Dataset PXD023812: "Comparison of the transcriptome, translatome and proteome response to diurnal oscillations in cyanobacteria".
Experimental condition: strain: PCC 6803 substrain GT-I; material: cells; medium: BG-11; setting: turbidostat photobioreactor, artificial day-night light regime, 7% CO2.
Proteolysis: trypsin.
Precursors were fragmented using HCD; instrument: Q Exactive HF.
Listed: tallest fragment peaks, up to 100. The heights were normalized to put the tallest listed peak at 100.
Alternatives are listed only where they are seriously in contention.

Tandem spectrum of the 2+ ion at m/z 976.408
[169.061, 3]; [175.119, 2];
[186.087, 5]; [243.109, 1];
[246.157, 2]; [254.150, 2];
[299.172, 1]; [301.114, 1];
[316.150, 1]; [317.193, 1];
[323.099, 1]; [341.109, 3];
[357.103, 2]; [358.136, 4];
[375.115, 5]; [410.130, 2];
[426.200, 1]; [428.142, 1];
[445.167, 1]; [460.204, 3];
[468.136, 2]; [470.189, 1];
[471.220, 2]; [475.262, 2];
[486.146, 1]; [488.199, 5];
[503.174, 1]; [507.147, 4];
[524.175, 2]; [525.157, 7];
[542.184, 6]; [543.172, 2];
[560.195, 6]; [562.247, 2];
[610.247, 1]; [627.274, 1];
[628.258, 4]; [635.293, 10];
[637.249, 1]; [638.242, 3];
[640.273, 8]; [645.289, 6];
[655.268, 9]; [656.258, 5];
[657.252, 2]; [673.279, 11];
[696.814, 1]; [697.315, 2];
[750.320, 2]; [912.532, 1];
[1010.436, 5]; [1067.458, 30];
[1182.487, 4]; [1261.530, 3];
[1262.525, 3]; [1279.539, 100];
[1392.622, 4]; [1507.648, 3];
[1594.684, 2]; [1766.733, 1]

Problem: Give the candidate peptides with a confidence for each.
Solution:
1) GQGDSDIPDGPYDC(+57.02)GTAAR (confidence 99%)

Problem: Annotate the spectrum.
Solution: y12 = 1279.54 | y10 = 1067.46 | b7 = 673.28 | y6 = 635.29 | b7-H2O = 655.27 | y12^2 = 640.27 | b6 = 560.20 | b6-H2O = 542.18 | int. GDSD = 375.12 | y9 = 1010.44 | b2 = 186.09 | b7-NH3 = 656.26 | y13 = 1392.62 | y11 = 1182.49 | b4 = 358.14 | b4-NH3 = 341.11 | y12-H2O+i = 1262.53 | y12-H2O = 1261.53 | y14 = 1507.65 | b2-NH3 = 169.06 | y7 = 750.32 | b6-NH3 = 543.17 | y1 = 175.12 | y5 = 475.26 | y15 = 1594.68 | y2 = 246.16 | y13^2+i = 697.32 | b3 = 243.11 | y13^2 = 696.81 | b5 = 445.17 | y3 = 317.19 | y17 = 1766.73 | int. QGD = 301.11 | int. SDI = 316.15 | b5-NH3 = 428.14